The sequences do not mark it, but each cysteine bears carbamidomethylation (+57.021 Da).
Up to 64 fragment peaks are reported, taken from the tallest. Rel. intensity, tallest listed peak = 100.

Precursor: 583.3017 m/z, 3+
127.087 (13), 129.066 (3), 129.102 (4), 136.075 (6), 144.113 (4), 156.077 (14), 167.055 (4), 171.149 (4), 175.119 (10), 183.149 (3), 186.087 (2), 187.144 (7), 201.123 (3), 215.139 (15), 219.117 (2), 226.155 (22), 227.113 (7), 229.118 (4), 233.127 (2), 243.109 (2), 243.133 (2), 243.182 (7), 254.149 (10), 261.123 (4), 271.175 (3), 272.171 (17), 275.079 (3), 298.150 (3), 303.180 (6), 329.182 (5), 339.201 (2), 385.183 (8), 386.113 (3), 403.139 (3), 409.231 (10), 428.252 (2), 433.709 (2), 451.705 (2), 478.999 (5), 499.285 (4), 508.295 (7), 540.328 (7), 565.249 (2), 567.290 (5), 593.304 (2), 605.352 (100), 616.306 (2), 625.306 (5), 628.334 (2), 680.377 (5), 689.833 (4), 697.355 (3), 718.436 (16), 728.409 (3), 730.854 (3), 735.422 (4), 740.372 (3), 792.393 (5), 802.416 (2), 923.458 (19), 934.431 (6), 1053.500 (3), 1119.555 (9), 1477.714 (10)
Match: K[Carbamyl]VVEECNQLPVHPR
Reliability: 80%
Close rivals: [Carbamyl]-KVVEECNQLPVHPR, 10%
Protein: 2-isopropylmalate synthase (leuA, Q9HXK5)
Residues: 311-324
Taxon: Pseudomonas aeruginosa
Measured neutral mass: 1746.883 Da
What each peak is under the best match: 127.09 (b_2-H2O++), 144.11 (a_1), 175.12 (y_1), 201.12 (VE-CO internal), 229.12 (VE internal), 243.11 (NQ internal), 243.18 (a_2), 254.15 (b_2-NH3), 271.18 (b_2), 272.17 (y_2), 275.08 (CN internal), 303.18 (y_5++), 339.20 (QLP internal), 403.14 (CNQ internal), 409.23 (y_3), 451.71 (b_7++), 499.29 (b_4), 508.30 (y_4), 605.35 (y_5), 616.31 (y_10-H2O++), 625.31 (y_10++), 628.33 (b_5), 689.83 (y_11++), 718.44 (y_6), 730.85 (y_12-NH3++), 1477.71 (y_12)

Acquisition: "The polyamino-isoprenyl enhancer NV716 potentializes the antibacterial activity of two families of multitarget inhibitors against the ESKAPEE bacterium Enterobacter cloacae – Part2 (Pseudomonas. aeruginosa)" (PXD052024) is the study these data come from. Sample origin: Pseudomonas aeruginosa BWHPSA046. Conditions of this sample: strain: PAO1; material: total cell lysate; extract: streptavidin enrichment of desthiobiotin-clicked proteins. The proteins underwent trypsin digestion. Acquired on Q Exactive Plus. Charge deconvolution was applied to those fragments whose charge was readable.